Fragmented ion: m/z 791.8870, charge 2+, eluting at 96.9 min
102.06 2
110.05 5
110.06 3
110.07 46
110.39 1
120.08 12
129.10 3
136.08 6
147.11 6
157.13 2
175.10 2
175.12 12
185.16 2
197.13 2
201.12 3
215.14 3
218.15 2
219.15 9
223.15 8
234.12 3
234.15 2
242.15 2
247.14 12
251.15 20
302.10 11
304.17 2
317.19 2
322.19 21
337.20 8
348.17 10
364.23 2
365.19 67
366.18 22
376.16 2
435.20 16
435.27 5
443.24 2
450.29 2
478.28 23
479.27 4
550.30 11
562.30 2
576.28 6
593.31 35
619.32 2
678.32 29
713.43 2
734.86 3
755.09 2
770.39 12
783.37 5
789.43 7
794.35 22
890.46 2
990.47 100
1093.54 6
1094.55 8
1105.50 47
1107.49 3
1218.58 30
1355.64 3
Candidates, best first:
1. [Carbamyl]-AIHLDPVPFDMER	80%
Peak assignments: 102.06 (immonium E), 110.07 (immonium H), 120.08 (immonium F), 175.12 (y1), 197.13 (int. PV), 223.15 (int. IH-CO), 251.15 (int. IH), 337.20 (a3), 365.19 (b3), 366.18 (int. HLD), 435.20 (y3), 450.29 (a4), 478.28 (b4), 593.31 (b5), 678.32 (y11 2+), 734.86 (y12 2+), 783.37 (p-NH3 2+), 789.43 (b7), 794.35 (y6), 990.47 (y8), 1105.50 (y9), 1218.58 (y10), 1355.64 (y11)

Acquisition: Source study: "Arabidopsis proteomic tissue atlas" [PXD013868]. The sample originates from Arabidopsis thaliana. Recorded for this sample: strain: Columbia-0; genotype: wild type. The proteins underwent trypsin digestion. Spectra were acquired by HCD fragmentation; the instrument was Q Exactive HF.